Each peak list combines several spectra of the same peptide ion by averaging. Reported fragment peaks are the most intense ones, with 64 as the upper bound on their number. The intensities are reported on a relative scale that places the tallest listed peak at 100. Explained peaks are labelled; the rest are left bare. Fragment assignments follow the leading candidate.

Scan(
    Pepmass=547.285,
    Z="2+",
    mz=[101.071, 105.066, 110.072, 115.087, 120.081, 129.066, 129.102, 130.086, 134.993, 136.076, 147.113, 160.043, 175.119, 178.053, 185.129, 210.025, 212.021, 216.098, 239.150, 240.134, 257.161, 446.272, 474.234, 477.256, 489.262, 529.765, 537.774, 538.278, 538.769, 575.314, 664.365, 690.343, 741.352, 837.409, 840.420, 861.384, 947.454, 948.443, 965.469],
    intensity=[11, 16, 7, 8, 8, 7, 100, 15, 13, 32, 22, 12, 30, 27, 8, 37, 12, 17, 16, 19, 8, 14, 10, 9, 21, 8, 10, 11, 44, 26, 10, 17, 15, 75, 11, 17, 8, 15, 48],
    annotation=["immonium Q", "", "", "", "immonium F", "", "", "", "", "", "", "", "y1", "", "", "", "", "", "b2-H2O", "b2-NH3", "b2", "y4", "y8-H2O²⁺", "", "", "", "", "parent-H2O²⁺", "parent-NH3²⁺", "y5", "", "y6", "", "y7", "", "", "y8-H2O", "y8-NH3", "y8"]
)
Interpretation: KQFDEGTIR [almost certain, 99%]
Molecular formula: C47H76N14O16; Calculated mass: 1092.5564 Da; Bonds covered: 6 of 8; Protein match: Probable outer membrane usher protein EcpC (ecpC, P77802); Position in protein: 584-592; Species: Escherichia coli; Order taken from the database: G6-I8

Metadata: Organism(s): Escherichia coli. Fragmented using HCD.